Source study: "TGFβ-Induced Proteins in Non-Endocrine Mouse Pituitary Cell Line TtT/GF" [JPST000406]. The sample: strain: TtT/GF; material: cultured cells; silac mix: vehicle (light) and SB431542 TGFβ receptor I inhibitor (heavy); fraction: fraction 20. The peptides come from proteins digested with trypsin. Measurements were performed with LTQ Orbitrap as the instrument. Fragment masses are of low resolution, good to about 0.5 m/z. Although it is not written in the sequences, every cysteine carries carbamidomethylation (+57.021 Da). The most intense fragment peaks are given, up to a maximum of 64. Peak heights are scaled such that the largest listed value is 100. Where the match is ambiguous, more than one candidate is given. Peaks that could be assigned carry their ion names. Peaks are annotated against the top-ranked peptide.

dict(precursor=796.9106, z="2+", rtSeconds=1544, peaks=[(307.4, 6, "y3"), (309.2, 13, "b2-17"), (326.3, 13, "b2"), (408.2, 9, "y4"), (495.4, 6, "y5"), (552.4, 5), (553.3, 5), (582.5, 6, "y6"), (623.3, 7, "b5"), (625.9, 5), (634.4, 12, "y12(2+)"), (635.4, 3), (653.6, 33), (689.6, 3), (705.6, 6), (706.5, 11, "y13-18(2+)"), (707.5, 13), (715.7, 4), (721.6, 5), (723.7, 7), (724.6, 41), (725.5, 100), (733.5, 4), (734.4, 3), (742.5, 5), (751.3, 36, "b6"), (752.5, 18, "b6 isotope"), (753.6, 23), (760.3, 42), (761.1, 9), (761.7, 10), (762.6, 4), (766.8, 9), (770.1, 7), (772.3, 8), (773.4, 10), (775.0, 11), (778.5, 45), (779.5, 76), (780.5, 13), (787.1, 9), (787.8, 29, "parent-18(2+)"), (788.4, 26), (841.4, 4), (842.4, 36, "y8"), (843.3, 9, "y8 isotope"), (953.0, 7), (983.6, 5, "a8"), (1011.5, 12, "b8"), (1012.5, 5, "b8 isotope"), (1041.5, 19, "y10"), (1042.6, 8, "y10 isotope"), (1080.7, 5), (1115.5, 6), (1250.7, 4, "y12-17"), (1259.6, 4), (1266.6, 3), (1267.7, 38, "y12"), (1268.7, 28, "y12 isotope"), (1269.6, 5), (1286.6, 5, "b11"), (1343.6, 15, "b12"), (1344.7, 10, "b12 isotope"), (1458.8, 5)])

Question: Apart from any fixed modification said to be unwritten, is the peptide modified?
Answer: Yes, list a heavy SILAC label on R2 and a heavy SILAC label on K14.

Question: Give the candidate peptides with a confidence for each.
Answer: {"YR[Label:13C(6)]PEAQPYSSTGPK[Label:13C(6)]": "99%"}

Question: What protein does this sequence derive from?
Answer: Tight junction protein 1 (Tjp1, P39447), residues 1170 to 1183.